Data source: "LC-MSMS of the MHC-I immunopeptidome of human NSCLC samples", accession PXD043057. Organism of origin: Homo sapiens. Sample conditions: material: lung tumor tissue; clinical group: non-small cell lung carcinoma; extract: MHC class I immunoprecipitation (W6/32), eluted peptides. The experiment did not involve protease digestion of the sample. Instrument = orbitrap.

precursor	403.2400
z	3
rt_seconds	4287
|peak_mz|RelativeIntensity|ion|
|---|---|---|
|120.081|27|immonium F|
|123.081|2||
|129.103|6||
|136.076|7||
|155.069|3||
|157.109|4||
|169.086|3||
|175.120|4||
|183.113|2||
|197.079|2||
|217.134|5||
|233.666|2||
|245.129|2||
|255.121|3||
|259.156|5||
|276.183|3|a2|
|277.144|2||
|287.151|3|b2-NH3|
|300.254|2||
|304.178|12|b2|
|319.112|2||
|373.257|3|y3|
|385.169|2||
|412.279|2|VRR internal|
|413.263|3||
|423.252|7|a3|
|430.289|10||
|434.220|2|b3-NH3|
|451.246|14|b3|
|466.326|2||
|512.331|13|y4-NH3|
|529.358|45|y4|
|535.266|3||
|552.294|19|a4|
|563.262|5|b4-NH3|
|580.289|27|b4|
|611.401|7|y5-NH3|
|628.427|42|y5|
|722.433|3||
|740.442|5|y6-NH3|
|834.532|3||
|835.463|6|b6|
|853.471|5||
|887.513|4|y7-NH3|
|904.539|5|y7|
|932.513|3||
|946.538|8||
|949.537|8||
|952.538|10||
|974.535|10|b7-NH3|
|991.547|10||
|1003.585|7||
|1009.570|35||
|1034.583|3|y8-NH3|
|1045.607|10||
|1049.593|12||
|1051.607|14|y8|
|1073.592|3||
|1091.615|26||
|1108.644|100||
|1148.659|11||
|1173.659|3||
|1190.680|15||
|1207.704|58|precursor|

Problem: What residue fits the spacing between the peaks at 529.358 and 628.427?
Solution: Gap 99.069: valine (V), residue mass 99.068.

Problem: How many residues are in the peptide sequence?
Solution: The peptide is 9 residues long.

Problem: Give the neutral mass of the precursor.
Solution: 1206.698 Da, the result of (m/z minus 1.00728) times 3.

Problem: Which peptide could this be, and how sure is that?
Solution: RFFEVRRVV - confident, 99%